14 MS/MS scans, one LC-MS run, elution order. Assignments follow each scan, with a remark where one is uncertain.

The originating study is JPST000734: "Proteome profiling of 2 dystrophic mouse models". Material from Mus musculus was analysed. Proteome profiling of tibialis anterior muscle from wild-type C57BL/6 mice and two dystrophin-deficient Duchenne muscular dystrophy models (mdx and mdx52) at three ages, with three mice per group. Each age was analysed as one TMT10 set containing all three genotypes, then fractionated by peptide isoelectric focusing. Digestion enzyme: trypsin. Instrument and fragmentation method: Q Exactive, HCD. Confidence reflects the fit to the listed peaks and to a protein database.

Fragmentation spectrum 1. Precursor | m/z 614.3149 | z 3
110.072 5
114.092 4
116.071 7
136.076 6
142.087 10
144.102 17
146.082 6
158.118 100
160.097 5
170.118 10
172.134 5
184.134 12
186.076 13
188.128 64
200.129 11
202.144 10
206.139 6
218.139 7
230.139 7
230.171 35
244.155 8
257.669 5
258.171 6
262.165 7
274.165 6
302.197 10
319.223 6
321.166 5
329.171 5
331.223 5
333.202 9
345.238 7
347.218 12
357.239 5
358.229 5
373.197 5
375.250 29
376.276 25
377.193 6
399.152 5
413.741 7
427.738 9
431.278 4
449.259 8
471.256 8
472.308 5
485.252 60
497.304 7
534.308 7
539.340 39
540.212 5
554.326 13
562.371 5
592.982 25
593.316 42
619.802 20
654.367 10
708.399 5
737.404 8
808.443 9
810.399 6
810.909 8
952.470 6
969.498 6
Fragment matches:
m/z 376.276: y1 +K[TMT6plex]
m/z 539.340: y2 +Y
m/z 654.367: y3 +D
m/z 358.229: b1 +[TMT6plex]-Q
m/z 257.669: b2++ +R
m/z 427.738: b6++
m/z 969.498: b7 +D
m/z 485.252: b7++
m/z 737.404: y4-CH4SO
m/z 808.443: y5-CH4SO
m/z 497.304: b2-NH3
m/z 554.326: b3-NH3
m/z 708.399: b5-NH3
m/z 952.470: b7-NH3
m/z 592.982: parent-CH4SO+++
m/z 399.152: int PGED
m/z 136.076: imm Y
m/z 230.171: intact tag
m/z 593.316: parent-CH4SO+++ 13C
Rank 1: [TMT6plex]-QRGPGEDAM[Oxidation]DYK[TMT6plex]
Reliability: 99%
Modified residues: a TMT 6/10/11-plex tag on the N-terminus, oxidation on M9 and a TMT 6/10/11-plex tag on K12
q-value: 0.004

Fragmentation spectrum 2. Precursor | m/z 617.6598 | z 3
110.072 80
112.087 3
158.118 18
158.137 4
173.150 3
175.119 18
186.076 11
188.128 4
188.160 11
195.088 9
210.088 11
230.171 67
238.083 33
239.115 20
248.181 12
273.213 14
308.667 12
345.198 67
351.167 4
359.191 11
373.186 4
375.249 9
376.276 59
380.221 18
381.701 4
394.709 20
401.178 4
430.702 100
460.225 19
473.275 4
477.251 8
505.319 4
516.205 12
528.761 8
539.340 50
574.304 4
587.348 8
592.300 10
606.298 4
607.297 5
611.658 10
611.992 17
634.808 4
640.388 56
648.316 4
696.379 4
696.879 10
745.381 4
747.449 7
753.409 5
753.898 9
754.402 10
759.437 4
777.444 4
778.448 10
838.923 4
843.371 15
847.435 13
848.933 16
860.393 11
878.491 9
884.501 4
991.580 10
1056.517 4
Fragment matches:
m/z 376.276: y1 +K[TMT6plex]
m/z 539.340: y2 +Y
m/z 640.388: y3 +T
m/z 777.444: y4 +H
m/z 878.491: y5 +T
m/z 991.580: y6 +I
m/z 696.379: y9++ +RED
m/z 753.898: y10++ +D
m/z 345.198: b1 +[TMT6plex]-D
m/z 460.225: b2 +D
m/z 308.667: b3++ +R
m/z 373.186: b4++ +E
m/z 860.393: b5 +D
m/z 430.702: b5++
m/z 606.298: b8++ +ITH
m/z 759.437: y4-H2O
m/z 380.221: y4-H2O++
m/z 843.371: b5-NH3
m/z 1056.517: b7-H2O
m/z 528.761: b7-H2O++
m/z 611.658: parent-H2O+++
m/z 239.115: int TH
m/z 401.178: int DRE
m/z 516.205: int DRED
m/z 110.072: imm H
m/z 112.087: imm R-NH3
m/z 230.171: intact tag
m/z 611.992: parent-H2O+++ 13C
m/z 754.402: y10++ 13C
Rank 1: [TMT6plex]-DDREDITHTYK[TMT6plex]
Reliability: 99%
Modified residues: a TMT 6/10/11-plex tag on the N-terminus and a TMT 6/10/11-plex tag on K11
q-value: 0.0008

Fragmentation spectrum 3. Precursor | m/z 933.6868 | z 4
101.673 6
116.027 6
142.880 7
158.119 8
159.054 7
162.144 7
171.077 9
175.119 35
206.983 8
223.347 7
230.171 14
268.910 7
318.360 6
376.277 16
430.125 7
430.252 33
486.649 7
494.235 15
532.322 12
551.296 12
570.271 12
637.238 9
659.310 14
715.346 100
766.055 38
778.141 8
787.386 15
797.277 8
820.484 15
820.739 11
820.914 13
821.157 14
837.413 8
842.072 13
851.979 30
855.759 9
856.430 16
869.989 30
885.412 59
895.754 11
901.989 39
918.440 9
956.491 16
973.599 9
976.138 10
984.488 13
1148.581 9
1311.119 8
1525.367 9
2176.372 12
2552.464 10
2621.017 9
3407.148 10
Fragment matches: none
Rank 1: unknown

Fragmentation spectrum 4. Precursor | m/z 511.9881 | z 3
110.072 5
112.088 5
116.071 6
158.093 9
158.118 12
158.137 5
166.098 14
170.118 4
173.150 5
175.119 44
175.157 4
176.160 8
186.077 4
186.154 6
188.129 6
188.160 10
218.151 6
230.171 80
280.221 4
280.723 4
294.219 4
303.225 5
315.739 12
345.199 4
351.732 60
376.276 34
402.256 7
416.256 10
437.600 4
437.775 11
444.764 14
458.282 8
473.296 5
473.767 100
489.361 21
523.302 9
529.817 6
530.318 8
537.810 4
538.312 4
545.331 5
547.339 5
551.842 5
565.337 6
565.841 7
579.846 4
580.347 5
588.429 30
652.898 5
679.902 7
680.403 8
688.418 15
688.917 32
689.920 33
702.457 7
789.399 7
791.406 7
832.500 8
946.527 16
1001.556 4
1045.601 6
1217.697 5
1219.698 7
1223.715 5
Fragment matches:
m/z 376.276: y1 +K[TMT6plex]
m/z 489.361: y2 +L
m/z 588.429: y3 +V
m/z 832.500: y5 +ED
m/z 294.219: b1++ +[TMT6plex]-K[TMT6plex]
m/z 702.457: b2 +D
m/z 351.732: b2++
m/z 416.256: b3++ +E
m/z 946.527: b4 +D
m/z 473.767: b4++
m/z 1045.601: b5 +V
m/z 523.302: b5++
m/z 579.846: b6++ +L
m/z 230.171: intact tag
m/z 580.347: b6++ 13C
Rank 1: [TMT6plex]-K[TMT6plex]DEDVLK[TMT6plex]
Reliability: 99%
Modified residues: a TMT 6/10/11-plex tag on the N-terminus, a TMT 6/10/11-plex tag on K1 and a TMT 6/10/11-plex tag on K7
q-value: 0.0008

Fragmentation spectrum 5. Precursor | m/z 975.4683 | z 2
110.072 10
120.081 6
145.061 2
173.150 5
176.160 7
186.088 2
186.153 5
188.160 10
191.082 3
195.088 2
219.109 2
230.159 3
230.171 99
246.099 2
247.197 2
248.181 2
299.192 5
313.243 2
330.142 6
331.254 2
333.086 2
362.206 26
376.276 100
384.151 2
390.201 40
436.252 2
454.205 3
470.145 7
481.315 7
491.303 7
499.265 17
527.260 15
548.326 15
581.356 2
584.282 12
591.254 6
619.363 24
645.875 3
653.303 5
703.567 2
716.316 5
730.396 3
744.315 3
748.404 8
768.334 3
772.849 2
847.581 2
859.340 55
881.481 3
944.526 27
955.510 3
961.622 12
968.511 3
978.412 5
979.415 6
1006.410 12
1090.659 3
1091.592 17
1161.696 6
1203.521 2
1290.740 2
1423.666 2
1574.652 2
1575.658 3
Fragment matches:
m/z 376.276: y1 +K[TMT6plex]
m/z 491.303: y2 +D
m/z 548.326: y3 +G
m/z 619.363: y4 +A
m/z 748.404: y5 +E
m/z 944.526: y7 +PV
m/z 1091.592: y8 +F
m/z 1423.666: y11 +GC[Carbamidomethyl]D
m/z 390.201: b1 +[TMT6plex]-C[Carbamidomethyl]
m/z 527.260: b2 +H
m/z 584.282: b3 +G
m/z 744.315: b4 +C[Carbamidomethyl]
m/z 859.340: b5 +D
m/z 1006.410: b6 +F
m/z 1574.652: b12
m/z 730.396: y5-H2O
m/z 362.206: a1
m/z 499.265: a2
m/z 716.316: a4
m/z 978.412: a6
m/z 195.088: int HG
m/z 333.086: int GC[Carbamidomethyl]D
m/z 470.145: int HGC[Carbamidomethyl]D
m/z 110.072: imm H
m/z 120.081: imm F
m/z 230.171: intact tag
m/z 979.415: a6 13C
m/z 1575.658: b12 13C
Rank 1: [TMT6plex]-C[Carbamidomethyl]HGC[Carbamidomethyl]DFPVEAGDK[TMT6plex]
Reliability: 99%
Modified residues: a TMT 6/10/11-plex tag on the N-terminus, carbamidomethylation on C1, carbamidomethylation on C4 and a TMT 6/10/11-plex tag on K13
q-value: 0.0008

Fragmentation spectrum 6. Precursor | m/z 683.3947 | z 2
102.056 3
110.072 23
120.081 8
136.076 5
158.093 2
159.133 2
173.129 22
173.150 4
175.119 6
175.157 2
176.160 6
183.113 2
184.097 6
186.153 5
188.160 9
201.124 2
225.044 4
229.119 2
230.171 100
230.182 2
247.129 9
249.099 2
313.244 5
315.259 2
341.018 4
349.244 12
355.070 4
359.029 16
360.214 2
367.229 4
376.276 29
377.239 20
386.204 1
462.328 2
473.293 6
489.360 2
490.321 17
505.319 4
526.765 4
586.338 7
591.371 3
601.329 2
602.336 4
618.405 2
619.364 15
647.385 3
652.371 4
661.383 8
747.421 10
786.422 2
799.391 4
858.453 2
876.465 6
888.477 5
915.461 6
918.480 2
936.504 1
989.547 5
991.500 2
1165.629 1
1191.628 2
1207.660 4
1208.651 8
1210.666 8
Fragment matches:
m/z 376.276: y1 +K[TMT6plex]
m/z 505.319: y2 +E
m/z 747.421: y4 +NQ
m/z 876.465: y5 +E
m/z 989.547: y6 +I
m/z 377.239: b1 +[TMT6plex]-F
m/z 490.321: b2 +I
m/z 619.364: b3 +E
m/z 858.453: y5-H2O
m/z 349.244: a1
m/z 462.328: a2
m/z 591.371: a3
m/z 102.056: imm E
m/z 120.081: imm F
m/z 230.171: intact tag
Rank 1: [TMT6plex]-FIENQEK[TMT6plex]
Reliability: 55%

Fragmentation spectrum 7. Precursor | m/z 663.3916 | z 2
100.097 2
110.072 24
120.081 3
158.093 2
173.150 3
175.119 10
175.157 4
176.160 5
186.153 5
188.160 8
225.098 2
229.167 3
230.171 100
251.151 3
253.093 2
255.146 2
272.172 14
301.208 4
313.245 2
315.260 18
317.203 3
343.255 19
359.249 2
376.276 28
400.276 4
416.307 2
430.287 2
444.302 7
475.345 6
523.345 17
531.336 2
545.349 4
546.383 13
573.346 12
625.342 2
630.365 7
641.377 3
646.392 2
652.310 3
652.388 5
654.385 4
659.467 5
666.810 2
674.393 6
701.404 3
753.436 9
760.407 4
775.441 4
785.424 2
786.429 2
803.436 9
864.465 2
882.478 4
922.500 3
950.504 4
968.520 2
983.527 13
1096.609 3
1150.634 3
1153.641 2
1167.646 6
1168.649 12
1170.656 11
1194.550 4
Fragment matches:
m/z 376.276: y1 +K[TMT6plex]
m/z 523.345: y2 +F
m/z 652.388: y3 +E
m/z 753.436: y4 +T
m/z 882.478: y5 +E
m/z 983.527: y6 +T
m/z 343.255: b1 +[TMT6plex]-L
m/z 444.302: b2 +T
m/z 573.346: b3 +E
m/z 674.393: b4 +T
m/z 803.436: b5 +E
m/z 950.504: b6 +F
m/z 359.249: y1-NH3
m/z 864.465: y5-H2O
m/z 785.424: b5-H2O
m/z 315.260: a1
m/z 416.307: a2
m/z 545.349: a3
m/z 775.441: a5
m/z 654.385: parent-H2O++
m/z 120.081: imm F
m/z 230.171: intact tag
Rank 1: [TMT6plex]-LTETEFK[TMT6plex]
Reliability: 99%
Modified residues: a TMT 6/10/11-plex tag on the N-terminus and a TMT 6/10/11-plex tag on K7
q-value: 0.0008

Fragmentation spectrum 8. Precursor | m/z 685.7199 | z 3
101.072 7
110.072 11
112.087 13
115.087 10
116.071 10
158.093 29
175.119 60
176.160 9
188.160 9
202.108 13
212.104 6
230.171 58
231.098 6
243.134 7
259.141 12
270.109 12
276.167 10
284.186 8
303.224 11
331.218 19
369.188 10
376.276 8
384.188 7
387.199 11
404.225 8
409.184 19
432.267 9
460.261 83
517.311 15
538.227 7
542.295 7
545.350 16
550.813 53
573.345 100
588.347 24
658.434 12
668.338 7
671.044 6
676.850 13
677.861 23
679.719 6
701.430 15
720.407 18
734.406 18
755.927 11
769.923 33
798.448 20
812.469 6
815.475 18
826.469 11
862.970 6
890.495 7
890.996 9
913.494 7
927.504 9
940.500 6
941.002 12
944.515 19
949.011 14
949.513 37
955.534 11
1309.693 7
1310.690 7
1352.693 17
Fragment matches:
m/z 175.119: y1 +R
m/z 276.167: y2 +T
m/z 404.225: y3 +Q
m/z 517.311: y4 +I
m/z 588.347: y5 +A
m/z 701.430: y6 +L
m/z 815.475: y7 +N
m/z 944.515: y8 +E
m/z 550.813: y9++ +R
m/z 798.448: y14++
m/z 862.970: y15++ +E
m/z 331.218: b1 +[TMT6plex]-T
m/z 460.261: b2 +E
m/z 573.345: b3 +L
m/z 955.534: b7
m/z 677.861: b10++ +REN
m/z 734.406: b11++ +L
m/z 769.923: b12++ +A
m/z 826.469: b13++ +I
m/z 890.495: b14++ +Q
m/z 158.093: y1-NH3
m/z 259.141: y2-NH3
m/z 387.199: y3-NH3
m/z 542.295: y9-NH3++
m/z 1352.693: y12-NH3
m/z 676.850: y12-NH3++
m/z 303.224: a1
m/z 432.267: a2
m/z 545.350: a3
m/z 679.719: parent-H2O+++
m/z 243.134: int EL
m/z 270.109: int PGD
m/z 101.072: imm Q
m/z 112.087: imm R-NH3
m/z 230.171: intact tag
m/z 890.996: b14++ 13C
Rank 1: [TMT6plex]-TELLPGDRENLAIQTR
Reliability: 99%
Modified residues: a TMT 6/10/11-plex tag on the N-terminus
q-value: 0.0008

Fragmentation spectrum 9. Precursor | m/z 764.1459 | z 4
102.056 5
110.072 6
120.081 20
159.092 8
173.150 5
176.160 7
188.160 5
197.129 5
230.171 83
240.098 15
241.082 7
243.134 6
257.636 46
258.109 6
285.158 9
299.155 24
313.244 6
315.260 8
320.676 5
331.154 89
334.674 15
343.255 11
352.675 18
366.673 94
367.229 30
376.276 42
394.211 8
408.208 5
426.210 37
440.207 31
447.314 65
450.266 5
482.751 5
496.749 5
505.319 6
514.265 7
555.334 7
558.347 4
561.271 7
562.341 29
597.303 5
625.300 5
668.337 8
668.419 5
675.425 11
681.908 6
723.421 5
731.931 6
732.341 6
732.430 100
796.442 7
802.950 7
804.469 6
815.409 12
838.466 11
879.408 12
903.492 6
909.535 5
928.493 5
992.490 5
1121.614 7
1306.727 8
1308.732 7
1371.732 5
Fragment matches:
m/z 376.276: y1 +K[TMT6plex]
m/z 447.314: y2 +A
m/z 562.341: y3 +D
m/z 675.425: y4 +I
m/z 804.469: y5 +E
m/z 802.950: y10++
m/z 838.466: y11++ +A
m/z 367.229: b1 +[TMT6plex]-H
m/z 514.265: b2 +M[Oxidation]
m/z 257.636: b2++
m/z 331.154: b3++ +M[Oxidation]
m/z 732.341: b4 +A
m/z 366.673: b4++
m/z 879.408: b5 +F
m/z 440.207: b5++
m/z 992.490: b6 +I
m/z 496.749: b6++
m/z 561.271: b7++ +E
m/z 625.300: b8++ +Q
m/z 450.266: b2-CH4SO
m/z 597.303: b3-CH4SO
m/z 668.337: b4-CH4SO
m/z 815.409: b5-CH4SO
m/z 928.493: b6-CH4SO
m/z 240.098: int EQ-H2O
m/z 243.134: int IE
m/z 258.109: int EQ
m/z 558.347: int EK[TMT6plex]A
m/z 102.056: imm E
m/z 110.072: imm H
m/z 120.081: imm F
m/z 230.171: intact tag
Rank 1: [TMT6plex]-HM[Oxidation]M[Oxidation]AFIEQEANEK[TMT6plex]AEEIDAK[TMT6plex]
Reliability: 99%
Modified residues: a TMT 6/10/11-plex tag on the N-terminus, oxidation on M2, oxidation on M3, a TMT 6/10/11-plex tag on K13 and a TMT 6/10/11-plex tag on K20
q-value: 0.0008

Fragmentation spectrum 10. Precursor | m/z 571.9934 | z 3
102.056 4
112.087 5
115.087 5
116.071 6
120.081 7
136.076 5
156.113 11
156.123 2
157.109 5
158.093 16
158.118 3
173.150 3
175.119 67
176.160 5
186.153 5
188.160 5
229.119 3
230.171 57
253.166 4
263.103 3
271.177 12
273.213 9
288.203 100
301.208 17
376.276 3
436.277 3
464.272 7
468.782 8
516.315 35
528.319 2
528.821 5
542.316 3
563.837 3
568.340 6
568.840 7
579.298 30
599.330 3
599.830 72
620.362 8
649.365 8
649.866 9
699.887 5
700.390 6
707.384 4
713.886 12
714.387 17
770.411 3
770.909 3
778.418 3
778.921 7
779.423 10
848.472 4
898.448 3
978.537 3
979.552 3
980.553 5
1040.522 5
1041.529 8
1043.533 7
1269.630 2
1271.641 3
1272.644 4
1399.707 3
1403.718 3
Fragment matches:
m/z 175.119: y1 +R
m/z 288.203: y2 +I
m/z 516.315: y4 +VE
m/z 778.418: y6 +FD
m/z 568.340: y7++ +K[TMT6plex]
m/z 707.384: y9++ +YD
m/z 301.208: b1 +[TMT6plex]-A
m/z 464.272: b2 +Y
m/z 579.298: b3 +D
m/z 468.782: b4++ +K[TMT6plex]
m/z 542.316: b5++ +F
m/z 599.830: b6++ +D
m/z 649.365: b7++ +V
m/z 713.886: b8++ +E
m/z 157.109: y1-H2O
m/z 158.093: y1-NH3
m/z 271.177: y2-NH3
m/z 273.213: a1
m/z 436.277: a2
m/z 229.119: int VE
m/z 263.103: int FD
m/z 620.362: int DK[TMT6plex]F
m/z 102.056: imm E
m/z 112.087: imm R-NH3
m/z 120.081: imm F
m/z 136.076: imm Y
m/z 230.171: intact tag
m/z 568.840: y7++ 13C
m/z 649.866: b7++ 13C
m/z 714.387: b8++ 13C
Rank 1: [TMT6plex]-AYDK[TMT6plex]FDVEIR
Reliability: 99%
Modified residues: a TMT 6/10/11-plex tag on the N-terminus and a TMT 6/10/11-plex tag on K4
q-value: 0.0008

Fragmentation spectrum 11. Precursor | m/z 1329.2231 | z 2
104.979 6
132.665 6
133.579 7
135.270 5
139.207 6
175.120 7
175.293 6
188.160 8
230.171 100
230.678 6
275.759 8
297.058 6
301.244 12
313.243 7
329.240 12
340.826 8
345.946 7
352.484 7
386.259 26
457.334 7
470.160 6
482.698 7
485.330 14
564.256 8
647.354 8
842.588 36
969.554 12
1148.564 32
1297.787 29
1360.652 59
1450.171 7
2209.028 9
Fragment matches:
m/z 175.120: y1 +R
m/z 647.354: y7
m/z 1148.564: y11
m/z 1360.652: y13 +PD
m/z 329.240: b1 +[TMT6plex]-V
m/z 386.259: b2 +G
m/z 485.330: b3 +V
m/z 842.588: b4 +K[TMT6plex]
m/z 1297.787: b9
m/z 301.244: a1
m/z 457.334: a3
m/z 230.171: intact tag
Rank 1: [TMT6plex]-VGVK[TMT6plex]PVGSDPDFQPELSGAGSR
Reliability: 90%
Modified residues: a TMT 6/10/11-plex tag on the N-terminus and a TMT 6/10/11-plex tag on K4
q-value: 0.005

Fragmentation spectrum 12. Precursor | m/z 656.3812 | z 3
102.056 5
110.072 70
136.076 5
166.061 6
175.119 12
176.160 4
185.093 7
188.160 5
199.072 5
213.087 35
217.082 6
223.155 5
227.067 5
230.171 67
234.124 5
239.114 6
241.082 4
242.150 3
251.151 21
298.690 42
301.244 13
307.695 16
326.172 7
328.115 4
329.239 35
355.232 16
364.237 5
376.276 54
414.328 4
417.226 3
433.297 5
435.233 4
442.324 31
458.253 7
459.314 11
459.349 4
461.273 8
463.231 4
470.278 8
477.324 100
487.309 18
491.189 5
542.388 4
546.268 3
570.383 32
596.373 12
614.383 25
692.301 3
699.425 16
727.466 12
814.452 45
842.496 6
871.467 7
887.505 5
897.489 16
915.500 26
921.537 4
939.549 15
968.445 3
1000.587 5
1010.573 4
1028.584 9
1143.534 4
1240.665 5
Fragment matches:
m/z 376.276: y1 +K[TMT6plex]
m/z 477.324: y2 +T
m/z 614.383: y3 +H
m/z 307.695: y3++
m/z 727.466: y4 +L
m/z 364.237: y4++
m/z 842.496: y5 +D
m/z 939.549: y6 +P
m/z 470.278: y6++
m/z 329.239: b1 +[TMT6plex]-V
m/z 442.324: b2 +L
m/z 570.383: b3 +Q
m/z 699.425: b4 +E
m/z 814.452: b5 +D
m/z 915.500: b6 +T
m/z 1028.584: b7 +L
m/z 1240.665: b9 +PD
m/z 459.314: y2-H2O
m/z 596.373: y3-H2O
m/z 298.690: y3-H2O++
m/z 355.232: y4-H2O++
m/z 921.537: y6-H2O
m/z 461.273: y6-H2O++
m/z 897.489: b6-H2O
m/z 1010.573: b7-H2O
m/z 301.244: a1
m/z 414.328: a2
m/z 542.388: a3
m/z 887.505: a6
m/z 1000.587: a7
m/z 185.093: int PD-CO
m/z 199.072: int DT-H2O
m/z 213.087: int PD
m/z 217.082: int DT
m/z 223.155: int LH-CO
m/z 239.114: int HT
m/z 242.150: int LQ
m/z 251.151: int LH
m/z 326.172: int LPD
m/z 463.231: int PDLH
m/z 102.056: imm E
m/z 110.072: imm H
m/z 230.171: intact tag
Rank 1: [TMT6plex]-VLQEDTLPDLHTK[TMT6plex]
Reliability: 99%
Modified residues: a TMT 6/10/11-plex tag on the N-terminus and a TMT 6/10/11-plex tag on K13
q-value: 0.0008

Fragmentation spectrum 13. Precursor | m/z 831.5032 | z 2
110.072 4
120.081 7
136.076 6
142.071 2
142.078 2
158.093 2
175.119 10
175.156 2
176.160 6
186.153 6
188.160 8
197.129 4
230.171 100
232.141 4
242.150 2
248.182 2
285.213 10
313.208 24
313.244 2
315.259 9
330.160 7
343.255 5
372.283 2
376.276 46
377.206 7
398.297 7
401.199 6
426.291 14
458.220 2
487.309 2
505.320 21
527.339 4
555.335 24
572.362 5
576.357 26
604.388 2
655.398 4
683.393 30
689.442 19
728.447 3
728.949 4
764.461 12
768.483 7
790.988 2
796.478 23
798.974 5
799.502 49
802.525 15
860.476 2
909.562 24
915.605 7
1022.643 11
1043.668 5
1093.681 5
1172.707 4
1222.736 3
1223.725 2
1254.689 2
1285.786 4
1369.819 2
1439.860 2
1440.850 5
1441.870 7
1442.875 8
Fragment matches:
m/z 376.276: y1 +K[TMT6plex]
m/z 505.320: y2 +E
m/z 576.357: y3 +A
m/z 689.442: y4 +L
m/z 802.525: y5 +L
m/z 915.605: y6 +L
m/z 1043.668: y7 +Q
m/z 1172.707: y8 +E
m/z 1285.786: y9 +L
m/z 377.206: b1 +[TMT6plex]-M[Oxidation]
m/z 860.476: b5
m/z 487.309: y2-H2O
m/z 426.291: b2-CH4SO
m/z 555.335: b3-CH4SO
m/z 683.393: b4-CH4SO
m/z 796.478: b5-CH4SO
m/z 909.562: b6-CH4SO
m/z 1022.643: b7-CH4SO
m/z 1093.681: b8-CH4SO
m/z 799.502: parent-CH4SO++
m/z 230.171: intact tag
Rank 1: [TMT6plex]-M[Oxidation]LEQLLLAEK[TMT6plex]
Reliability: 99%
Modified residues: a TMT 6/10/11-plex tag on the N-terminus, oxidation on M1 and a TMT 6/10/11-plex tag on K10
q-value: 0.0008

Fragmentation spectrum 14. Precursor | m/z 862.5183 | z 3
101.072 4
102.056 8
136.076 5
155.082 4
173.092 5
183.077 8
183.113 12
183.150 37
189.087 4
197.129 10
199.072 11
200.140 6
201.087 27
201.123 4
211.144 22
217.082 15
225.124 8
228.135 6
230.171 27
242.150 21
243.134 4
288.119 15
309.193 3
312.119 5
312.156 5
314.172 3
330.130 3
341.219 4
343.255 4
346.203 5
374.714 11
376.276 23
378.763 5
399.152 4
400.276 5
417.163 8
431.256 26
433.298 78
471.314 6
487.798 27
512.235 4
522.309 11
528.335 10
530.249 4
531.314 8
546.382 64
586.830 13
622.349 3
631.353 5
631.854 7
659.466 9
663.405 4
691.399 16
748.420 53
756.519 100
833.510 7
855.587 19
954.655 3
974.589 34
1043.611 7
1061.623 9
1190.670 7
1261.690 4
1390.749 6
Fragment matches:
m/z 376.276: y1 +K[TMT6plex]
m/z 433.298: y2 +G
m/z 546.382: y3 +I
m/z 659.466: y4 +I
m/z 756.519: y5 +P
m/z 378.763: y5++
m/z 855.587: y6 +V
m/z 954.655: y7 +V
m/z 343.255: b1 +[TMT6plex]-L
m/z 400.276: b2 +G
m/z 471.314: b3 +A
m/z 528.335: b4 +G
m/z 691.399: b5 +Y
m/z 748.420: b6 +G
m/z 974.589: b8 +LL
m/z 1061.623: b9 +S
m/z 1190.670: b10 +E
m/z 1261.690: b11 +A
m/z 1390.749: b12 +E
m/z 1043.611: b9-H2O
m/z 663.405: a5
m/z 173.092: int EA-CO
m/z 183.077: int EA-H2O
m/z 183.113: int LS-H2O
m/z 183.150: int PI-CO
m/z 189.087: int SE-CO
m/z 197.129: int VP
m/z 199.072: int SE-H2O
m/z 200.140: int QV-CO
m/z 201.087: int EA
m/z 201.123: int LS
m/z 211.144: int PI
m/z 217.082: int SE
m/z 225.124: int EL-H2O
m/z 228.135: int QV
m/z 242.150: int LQ
m/z 243.134: int EL
m/z 288.119: int SEA
m/z 312.119: int EAE-H2O
m/z 314.172: int AEL
m/z 330.130: int EAE
m/z 341.219: int LQV
m/z 417.163: int SEAE
m/z 101.072: imm Q
m/z 102.056: imm E
m/z 136.076: imm Y
m/z 230.171: intact tag
Rank 1: [TMT6plex]-LGAGYGLLSEAELQVVPIIGK[TMT6plex]
Reliability: 99%
Modified residues: a TMT 6/10/11-plex tag on the N-terminus and a TMT 6/10/11-plex tag on K21
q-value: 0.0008